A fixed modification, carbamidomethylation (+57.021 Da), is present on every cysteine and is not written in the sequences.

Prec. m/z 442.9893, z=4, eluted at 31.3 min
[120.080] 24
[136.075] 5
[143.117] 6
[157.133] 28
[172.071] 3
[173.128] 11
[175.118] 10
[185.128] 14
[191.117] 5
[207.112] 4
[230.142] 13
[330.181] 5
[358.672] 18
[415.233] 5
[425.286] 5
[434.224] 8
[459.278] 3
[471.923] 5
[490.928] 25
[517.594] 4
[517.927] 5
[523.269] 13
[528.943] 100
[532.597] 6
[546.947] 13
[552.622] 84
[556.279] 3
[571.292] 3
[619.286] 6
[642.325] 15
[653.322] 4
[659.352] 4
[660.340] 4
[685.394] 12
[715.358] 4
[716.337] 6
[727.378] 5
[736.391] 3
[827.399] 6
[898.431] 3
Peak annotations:
ion	m/z
y1 +R	175.118
y4 +GAR	459.278
y4++	230.142
y6 +AE	659.352
y6++	330.181
y8++ +AV	415.233
y12+++	434.224
y13+++ +L	471.923
y14+++ +G	490.928
y15+++ +N	528.943
y16+++ +A	552.622
b2 +LA	185.128
y5-NH3	571.292
y6-NH3	642.325
y14-NH3++	727.378
a2	157.133
internal NG	172.071
ID: LANGLGREEAVAEGARR
Match confidence: 99%
Modified residues: none
Elemental formula: C72H125N27O25
Calculated mass: 1767.9340 Da
Mass error: -3.3 ppm
Explained intensity: 66%
Backbone bonds with an ion: 9 of 16
Protein's organism: Homo sapiens
Observed mass: 1767.928 Da
Stretches of unproven order: G6-E9, A10-V11, A12-E13, G14-R16

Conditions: The analysed material came from Homo sapiens. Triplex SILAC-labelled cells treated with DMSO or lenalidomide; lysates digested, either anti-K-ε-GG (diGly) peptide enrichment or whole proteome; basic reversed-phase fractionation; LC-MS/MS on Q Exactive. Sample conditions: extract: whole proteome; method: triplex SILAC (light/medium/heavy), basic reversed-phase fractionation, Q Exactive; silac mix: light lenalidomide 1 uM, medium lenalidomide 10 uM, heavy DMSO; fraction: 17. The peptides result from digestion with trypsin. Fragmentation method: HCD.